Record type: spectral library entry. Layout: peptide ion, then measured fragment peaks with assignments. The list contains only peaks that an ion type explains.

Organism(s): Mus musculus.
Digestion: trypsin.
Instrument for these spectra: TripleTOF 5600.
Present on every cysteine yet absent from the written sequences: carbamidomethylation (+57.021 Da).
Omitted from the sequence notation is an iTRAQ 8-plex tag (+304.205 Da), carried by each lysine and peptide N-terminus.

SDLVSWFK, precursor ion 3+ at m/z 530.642
> 507.27 ... 100.0 = b2
> 451.32 ... 53.7 = y1
> 620.35 ... 50.5 = b3
> 159.09 ... 41.6 = imm(W)
> 598.39 ... 28.5 = y2
> 788.44 ... 15.0 = b5-H2O
> 719.44 ... 12.7 = b4
> 392.24 ... 11.6 = b1
> 592.35 ... 11.4 = a3
> 305.21 ... 10.7 = tag ion
> 871.49 ... 10.3 = y4
> 806.44 ... 7.5 = b5
> 489.25 ... 6.2 = b2-H2O
> 274.12 ... 6.1 = internal SW
> 691.43 ... 5.7 = a4
> 784.47 ... 5.7 = y3
ID confidence: 0.99

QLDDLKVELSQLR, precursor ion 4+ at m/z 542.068
> 433.27 ... 100.0 = b1
> 776.41 ... 59.5 = b4
> 616.39 ... 50.6 = y5
> 745.42 ... 44.5 = y6
> 844.48 ... 40.9 = y7
> 305.21 ... 40.8 = tag ion
> 503.29 ... 31.2 = y4
> 1321.81 ... 29.1 = b6
> 175.12 ... 28.9 = y1
> 271.17 ... 13.3 = y2-NH3
> 158.09 ... 13.2 = y1-NH3
> 311.17 ... 12.1 = internal LSQ-H2O
> 405.27 ... 10.6 = a1
> 727.42 ... 10.0 = y6-H2O
> 329.18 ... 9.5 = internal LSQ
> 344.15 ... 9.5 = internal LDD
> 1276.78 ... 8.9 = y8
> 644.36 ... 8.4 = b3-NH3
> 399.23 ... 8.3 = y3-NH3
> 826.48 ... 7.6 = y7-H2O
> 288.21 ... 7.5 = y2
> 416.26 ... 7.5 = y3
ID confidence: 0.99